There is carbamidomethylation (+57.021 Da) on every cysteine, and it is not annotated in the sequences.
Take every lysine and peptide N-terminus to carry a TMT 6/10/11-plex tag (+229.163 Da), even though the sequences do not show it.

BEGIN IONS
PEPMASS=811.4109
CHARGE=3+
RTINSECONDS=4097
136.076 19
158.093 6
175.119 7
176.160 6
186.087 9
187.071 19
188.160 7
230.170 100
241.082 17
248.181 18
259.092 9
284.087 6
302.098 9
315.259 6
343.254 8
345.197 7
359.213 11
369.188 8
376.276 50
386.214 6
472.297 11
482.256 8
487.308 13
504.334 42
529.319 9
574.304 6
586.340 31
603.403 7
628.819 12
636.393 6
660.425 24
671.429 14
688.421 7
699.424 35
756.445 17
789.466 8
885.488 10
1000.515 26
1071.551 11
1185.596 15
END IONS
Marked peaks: y1 = 376.276 | y2 = 504.334 | y3 = 603.403 | y4 = 660.425 | y5 = 789.466 | b1 = 359.213 | b2 = 472.297 | b3 = 529.319 | b4 = 586.340 | b5 = 699.424 | b6 = 756.445 | b7 = 885.488 | b8 = 1000.515 | b9 = 1071.551 | b10 = 1185.596 | y2-NH3 = 487.308 | a5 = 671.429 | internal-AN-CO = 158.093 | internal-AN = 186.087 | internal-GE = 187.071 | internal-EE-H2O = 241.082 | internal-EE = 259.092 | internal-GED-H2O = 284.087 | internal-GED = 302.098 | cleaved tag = 230.170
Best hit: ELGGLGEDANAEEEEGVQK - 0.99
Modifications: only the fixed ones; Molecular formula: C96[13C]8H168N24[15N]2O40; Bonds covered: 15 of 18; Species: Mus musculus; Observed mass: 2431.211 Da; Stretches of unproven order: A11-E14

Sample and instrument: The biological material was derived from Mus musculus. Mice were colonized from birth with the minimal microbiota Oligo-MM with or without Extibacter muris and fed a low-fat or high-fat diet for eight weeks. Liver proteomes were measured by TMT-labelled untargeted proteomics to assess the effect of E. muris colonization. Recorded for this sample: material: liver. For digestion, trypsin was used. The data come from Q Exactive HF.